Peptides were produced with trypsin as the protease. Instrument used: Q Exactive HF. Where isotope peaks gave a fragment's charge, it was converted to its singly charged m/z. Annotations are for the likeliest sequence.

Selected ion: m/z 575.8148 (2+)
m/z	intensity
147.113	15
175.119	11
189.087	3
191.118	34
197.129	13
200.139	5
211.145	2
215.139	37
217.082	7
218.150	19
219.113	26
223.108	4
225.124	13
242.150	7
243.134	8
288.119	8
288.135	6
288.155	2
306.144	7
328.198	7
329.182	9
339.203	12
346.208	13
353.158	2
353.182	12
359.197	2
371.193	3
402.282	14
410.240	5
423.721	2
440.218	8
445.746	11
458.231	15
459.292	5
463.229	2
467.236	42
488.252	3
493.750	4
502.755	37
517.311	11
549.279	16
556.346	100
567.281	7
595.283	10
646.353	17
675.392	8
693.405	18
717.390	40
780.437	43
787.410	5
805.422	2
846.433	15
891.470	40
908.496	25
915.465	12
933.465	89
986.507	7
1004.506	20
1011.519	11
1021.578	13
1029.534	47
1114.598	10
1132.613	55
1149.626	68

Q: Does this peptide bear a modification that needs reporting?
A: No, there is none to report.

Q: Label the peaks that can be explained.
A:
mz,ion
147.113,y1
200.139,y2-H2O
211.145,internal PL
215.139,a2
218.150,y2
225.124,b2-H2O
242.150,internal LQ
243.134,b2
328.198,y3-H2O
329.182,y3-NH3
339.203,internal PLQ
346.208,y3
353.158,internal QSH
353.182,b3-H2O
371.193,b3
410.240,internal PLQA
440.218,b4-H2O
445.746,y8-H2O(2+)
459.292,y4
556.346,y5
595.283,b5
693.405,y6
780.437,y7
787.410,b7-H2O
805.422,b7
891.470,y8-NH3
908.496,y8
915.465,b8-H2O
986.507,b9-H2O
1021.578,y9

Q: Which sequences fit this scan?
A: ELQSHPLQAK
Confidence in the match: 0.99